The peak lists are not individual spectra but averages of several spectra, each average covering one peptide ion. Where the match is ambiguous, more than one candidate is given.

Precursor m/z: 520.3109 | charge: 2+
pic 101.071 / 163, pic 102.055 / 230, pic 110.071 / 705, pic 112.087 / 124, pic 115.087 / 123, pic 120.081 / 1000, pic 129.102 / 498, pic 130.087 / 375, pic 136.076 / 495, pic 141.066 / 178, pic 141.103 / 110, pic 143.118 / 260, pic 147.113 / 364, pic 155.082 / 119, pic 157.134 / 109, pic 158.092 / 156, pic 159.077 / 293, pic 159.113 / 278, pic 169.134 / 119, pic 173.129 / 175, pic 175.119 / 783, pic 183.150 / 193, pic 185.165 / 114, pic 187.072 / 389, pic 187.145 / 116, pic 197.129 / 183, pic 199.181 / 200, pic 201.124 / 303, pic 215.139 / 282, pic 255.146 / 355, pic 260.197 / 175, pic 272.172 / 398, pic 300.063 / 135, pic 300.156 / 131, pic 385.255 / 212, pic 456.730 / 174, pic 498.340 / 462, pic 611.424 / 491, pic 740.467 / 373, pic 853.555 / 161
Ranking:
1. GELEILLPR [confident, 99%]
Formula: C47H82N12O14; Calculated monoisotopic mass: 1038.6073 Da; Cleavages seen: 7 of 8; Order not fixed by the main ion series: G1-E2
Identified fragments: 102.055 imm(E); 112.087 imm(R-NH3); 158.092 y1-NH3; 159.077 a2; 175.119 y1; 187.072 b2; 255.146 y2-NH3; 272.172 y2; 300.156 b3; 385.255 y3; 498.340 y4; 611.424 y5; 740.467 y6; 853.555 y7

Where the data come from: Organism of origin: Escherichia coli. Which fragmentation method? HCD.